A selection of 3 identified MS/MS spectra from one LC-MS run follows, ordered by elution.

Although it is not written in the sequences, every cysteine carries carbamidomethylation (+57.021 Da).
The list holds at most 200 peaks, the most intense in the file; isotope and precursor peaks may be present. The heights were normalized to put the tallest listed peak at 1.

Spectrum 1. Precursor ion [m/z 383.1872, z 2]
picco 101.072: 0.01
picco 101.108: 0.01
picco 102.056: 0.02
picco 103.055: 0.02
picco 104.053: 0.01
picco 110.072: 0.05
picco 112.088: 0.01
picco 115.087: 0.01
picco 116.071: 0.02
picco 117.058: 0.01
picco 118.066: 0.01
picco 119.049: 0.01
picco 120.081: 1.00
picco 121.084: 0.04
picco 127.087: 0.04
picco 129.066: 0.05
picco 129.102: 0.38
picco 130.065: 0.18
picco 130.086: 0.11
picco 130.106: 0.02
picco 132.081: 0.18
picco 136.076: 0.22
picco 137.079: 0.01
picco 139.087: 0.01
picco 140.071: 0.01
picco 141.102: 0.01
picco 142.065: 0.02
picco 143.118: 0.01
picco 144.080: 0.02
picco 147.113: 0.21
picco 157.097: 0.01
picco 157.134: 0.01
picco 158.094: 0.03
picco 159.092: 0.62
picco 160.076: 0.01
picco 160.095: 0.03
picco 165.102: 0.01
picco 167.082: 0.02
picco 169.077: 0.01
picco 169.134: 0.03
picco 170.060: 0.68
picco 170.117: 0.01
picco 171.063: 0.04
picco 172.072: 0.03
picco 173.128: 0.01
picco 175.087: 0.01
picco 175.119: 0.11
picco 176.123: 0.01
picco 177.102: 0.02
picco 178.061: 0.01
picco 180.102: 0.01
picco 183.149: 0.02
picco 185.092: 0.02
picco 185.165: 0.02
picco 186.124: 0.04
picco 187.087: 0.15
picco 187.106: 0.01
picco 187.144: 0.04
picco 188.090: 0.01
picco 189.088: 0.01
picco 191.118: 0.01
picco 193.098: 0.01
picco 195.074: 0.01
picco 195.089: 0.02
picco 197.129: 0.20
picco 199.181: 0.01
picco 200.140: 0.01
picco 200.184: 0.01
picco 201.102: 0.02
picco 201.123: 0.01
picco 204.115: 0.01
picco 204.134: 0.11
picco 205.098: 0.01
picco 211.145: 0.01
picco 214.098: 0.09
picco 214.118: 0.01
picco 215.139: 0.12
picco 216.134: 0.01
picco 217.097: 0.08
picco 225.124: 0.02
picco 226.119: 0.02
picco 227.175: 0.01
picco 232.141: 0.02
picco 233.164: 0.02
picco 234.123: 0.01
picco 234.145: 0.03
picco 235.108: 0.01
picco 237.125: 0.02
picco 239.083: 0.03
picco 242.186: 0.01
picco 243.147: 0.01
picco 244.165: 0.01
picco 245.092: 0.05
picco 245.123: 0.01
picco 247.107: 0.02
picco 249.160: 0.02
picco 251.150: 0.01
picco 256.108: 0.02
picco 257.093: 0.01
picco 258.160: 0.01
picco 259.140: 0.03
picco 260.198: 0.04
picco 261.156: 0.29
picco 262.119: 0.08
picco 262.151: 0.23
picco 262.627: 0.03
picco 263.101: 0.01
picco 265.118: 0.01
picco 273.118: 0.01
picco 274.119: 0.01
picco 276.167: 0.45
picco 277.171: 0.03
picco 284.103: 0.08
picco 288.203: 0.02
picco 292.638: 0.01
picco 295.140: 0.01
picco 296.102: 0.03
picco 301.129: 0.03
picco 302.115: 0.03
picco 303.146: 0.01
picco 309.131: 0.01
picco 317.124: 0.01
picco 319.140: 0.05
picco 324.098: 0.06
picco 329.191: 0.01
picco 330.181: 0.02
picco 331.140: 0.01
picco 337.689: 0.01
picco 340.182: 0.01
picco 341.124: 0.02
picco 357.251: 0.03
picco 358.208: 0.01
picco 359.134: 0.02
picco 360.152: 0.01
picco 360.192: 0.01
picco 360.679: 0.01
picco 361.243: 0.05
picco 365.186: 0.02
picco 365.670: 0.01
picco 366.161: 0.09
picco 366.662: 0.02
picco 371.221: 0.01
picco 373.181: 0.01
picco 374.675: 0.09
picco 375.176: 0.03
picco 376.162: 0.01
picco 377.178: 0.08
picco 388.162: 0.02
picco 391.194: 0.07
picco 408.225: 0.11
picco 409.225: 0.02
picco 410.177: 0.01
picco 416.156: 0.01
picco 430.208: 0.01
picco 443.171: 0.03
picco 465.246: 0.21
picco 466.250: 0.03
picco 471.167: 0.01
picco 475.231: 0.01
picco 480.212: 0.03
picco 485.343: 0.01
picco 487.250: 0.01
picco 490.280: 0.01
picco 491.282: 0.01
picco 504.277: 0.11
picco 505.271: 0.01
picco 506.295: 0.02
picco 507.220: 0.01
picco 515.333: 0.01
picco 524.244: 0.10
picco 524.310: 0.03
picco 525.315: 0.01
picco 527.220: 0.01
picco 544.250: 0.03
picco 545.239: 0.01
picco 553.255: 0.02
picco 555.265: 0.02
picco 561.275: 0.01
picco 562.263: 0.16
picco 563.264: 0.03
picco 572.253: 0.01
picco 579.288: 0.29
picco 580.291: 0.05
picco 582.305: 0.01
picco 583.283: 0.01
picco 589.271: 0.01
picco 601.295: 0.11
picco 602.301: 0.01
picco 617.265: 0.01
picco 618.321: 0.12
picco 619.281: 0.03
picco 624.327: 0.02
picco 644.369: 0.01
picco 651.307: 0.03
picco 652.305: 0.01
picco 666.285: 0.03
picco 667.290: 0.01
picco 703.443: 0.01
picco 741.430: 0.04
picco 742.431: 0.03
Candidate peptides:
1. WNGFGGK (very high)
Modifications: none | Theoretical neutral mass: 764.3606 Da | Precursor error: -0.9 ppm | Observed mass: 764.360 Da
Ions assigned:
  120.081 immonium F
  159.092 immonium W
  129.102 y1-H2O
  579.288 y6
  261.156 y3
  465.246 y5
  147.113 y1
  562.263 y6-NH3
  408.225 y4
  130.086 y1-NH3
  204.134 y2
  374.675 p-NH3++
  262.119 GFG internal
  284.103 b2-NH3
  391.194 y4-NH3
  580.291 y6 M+1
  319.140 NGF internal
  121.084 immonium F M+1
  186.124 y2-H2O
  160.095 immonium W M+1
  466.250 y5 M+1
  375.176 p-NH3++ M+1
  301.129 b2
  563.264 y6-NH3 M+1
  341.124 b3-NH3
  409.225 y4 M+1
  130.106 y1-H2O M+1
  101.108 immonium K
  243.147 y3-H2O
  187.106 y2-NH3
  376.162 NGFG internal

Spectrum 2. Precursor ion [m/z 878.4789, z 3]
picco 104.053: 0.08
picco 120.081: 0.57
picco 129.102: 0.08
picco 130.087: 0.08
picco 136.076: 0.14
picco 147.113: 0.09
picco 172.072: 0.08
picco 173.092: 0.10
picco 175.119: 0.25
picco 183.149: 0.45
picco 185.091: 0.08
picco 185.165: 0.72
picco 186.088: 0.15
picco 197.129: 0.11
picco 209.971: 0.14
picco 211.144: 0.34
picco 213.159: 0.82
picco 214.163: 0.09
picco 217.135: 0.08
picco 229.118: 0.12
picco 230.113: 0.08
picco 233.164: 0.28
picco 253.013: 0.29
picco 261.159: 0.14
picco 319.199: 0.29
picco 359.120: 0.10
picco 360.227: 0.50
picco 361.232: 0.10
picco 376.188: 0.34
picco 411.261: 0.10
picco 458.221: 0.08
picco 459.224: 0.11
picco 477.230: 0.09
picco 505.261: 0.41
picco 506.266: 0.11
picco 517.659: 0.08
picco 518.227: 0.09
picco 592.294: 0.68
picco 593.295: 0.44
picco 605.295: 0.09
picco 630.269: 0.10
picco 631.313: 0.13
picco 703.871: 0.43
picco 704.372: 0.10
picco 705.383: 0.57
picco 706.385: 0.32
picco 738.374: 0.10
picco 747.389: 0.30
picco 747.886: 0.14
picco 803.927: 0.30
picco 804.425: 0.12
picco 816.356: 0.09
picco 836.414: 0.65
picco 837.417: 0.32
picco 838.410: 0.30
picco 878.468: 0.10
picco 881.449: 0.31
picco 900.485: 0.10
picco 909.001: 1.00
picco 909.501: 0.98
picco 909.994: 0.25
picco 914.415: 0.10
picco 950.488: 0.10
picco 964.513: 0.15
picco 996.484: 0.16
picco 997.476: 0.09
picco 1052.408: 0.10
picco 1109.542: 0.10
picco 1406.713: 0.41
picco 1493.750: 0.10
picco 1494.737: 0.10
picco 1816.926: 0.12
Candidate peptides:
1. IVFLDTQPILSPSILDHLINNDR (very high)
Modifications: none | Theoretical neutral mass: 2632.4225 Da | Precursor error: -2.9 ppm | Observed mass: 2632.415 Da
Ions assigned:
  909.001 y16++
  909.501 y16++ M+1
  213.159 b2
  185.165 a2
  120.081 immonium F
  360.227 b3
  183.149 PI-CO internal
  703.871 y12++
  1406.713 y12
  211.144 PI internal
  376.188 FLD internal
  881.449 y7
  803.927 y14++
  747.389 y13++
  233.164 FL-CO internal
  175.119 y1
  996.484 y8
  964.513 y17-NH3++
  261.159 FL internal
  747.886 y13++ M+1
  631.313 y5
  804.425 y14++ M+1
  229.118 LD internal
  900.485 y16-NH3++
  738.374 y13-H2O++
  1493.750 y13
  411.261 PILS internal
  704.372 y12++ M+1
  361.232 b3 M+1
  477.230 FLDT internal
  518.227 y4
  214.163 b2 M+1
  230.113 TQ internal
  458.221 LDTQ internal
  185.091 SP internal

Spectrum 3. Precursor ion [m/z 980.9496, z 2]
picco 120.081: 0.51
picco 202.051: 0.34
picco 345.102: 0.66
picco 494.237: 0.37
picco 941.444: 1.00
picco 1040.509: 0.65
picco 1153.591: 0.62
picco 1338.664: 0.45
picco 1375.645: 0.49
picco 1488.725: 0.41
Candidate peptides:
1. NDDFMNALVNAYVMTSR (high)
Modifications: none | Theoretical neutral mass: 1959.8819 Da | Precursor error: +1.4 ppm | Observed mass: 1959.885 Da
Ions assigned:
  941.444 y8
  345.102 b3
  1040.509 y9
  1153.591 y10
  120.081 immonium F
  1338.664 y12
  494.237 y4

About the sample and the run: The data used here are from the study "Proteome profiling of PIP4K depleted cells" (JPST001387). The sample is from Homo sapiens. The sample: strain: U2OS; material: cells. The digest was prepared with trypsin. The peptides were measured on Q Exactive.